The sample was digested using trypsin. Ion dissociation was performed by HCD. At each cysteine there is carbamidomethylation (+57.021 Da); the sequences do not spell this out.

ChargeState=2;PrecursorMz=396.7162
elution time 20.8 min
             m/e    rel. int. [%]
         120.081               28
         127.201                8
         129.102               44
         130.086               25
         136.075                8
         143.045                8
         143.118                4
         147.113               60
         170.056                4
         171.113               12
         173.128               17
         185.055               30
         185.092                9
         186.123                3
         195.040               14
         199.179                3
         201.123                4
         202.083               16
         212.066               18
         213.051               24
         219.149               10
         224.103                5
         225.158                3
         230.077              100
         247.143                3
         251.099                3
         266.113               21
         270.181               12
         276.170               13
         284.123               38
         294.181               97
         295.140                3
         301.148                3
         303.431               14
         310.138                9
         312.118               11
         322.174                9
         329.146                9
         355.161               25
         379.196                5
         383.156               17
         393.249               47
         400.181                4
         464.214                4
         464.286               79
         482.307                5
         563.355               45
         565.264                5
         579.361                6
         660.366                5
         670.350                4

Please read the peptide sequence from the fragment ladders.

From precursor m/z 396.7162 and charge 2+, the neutral mass comes to 791.418 Da.

With water plus a proton (19.018) as the starting point, the y ladder from the C-terminus reads:
y1 147.113: +128.095 = K
y2 294.181: +147.068 = F
y3 393.249: +99.068 = V
y4 464.286: +71.037 = A
y5 563.355: +99.069 = V
Going from the last y ion to the whole peptide (MH+): 229.07 = a gap that may be D + N (this step gives no order)

The b ions, taken from the N-terminus, build up from a proton (1.007):
b2 230.077: +229.070 = a gap that may be D + N (this step gives no order)
b3 329.146: +99.069 = V
b4 400.181: +71.035 = A
Between the last b ion and the whole peptide (MH+ - H2O): 374.23 = a gap of unknown composition

What the steps support is [229.070 Da]VAVFK; they leave the rest open.

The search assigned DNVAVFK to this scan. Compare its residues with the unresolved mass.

229.070 = DN (calculated 229.070)
Whole peptide: calculated 791.418 Da, measured 791.418.

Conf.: 99%
Explained peaks: y1 (147.113), y2 (294.181), y3 (393.249), y4 (464.286), y5 (563.355), b2 (230.077), b3 (329.146), b4 (400.181), y1-H2O (129.102), y1-NH3 (130.086), y2-H2O (276.170), y6-NH3 (660.366), b2-H2O (212.066), b2-NH3 (213.051), b3-NH3 (312.118), b4-NH3 (383.156), a2 (202.083), a3 (301.148), internal VA-CO (143.118), internal VA (171.113), internal VF-CO (219.149), internal VF (247.143), internal VAV (270.181), imm F (120.081)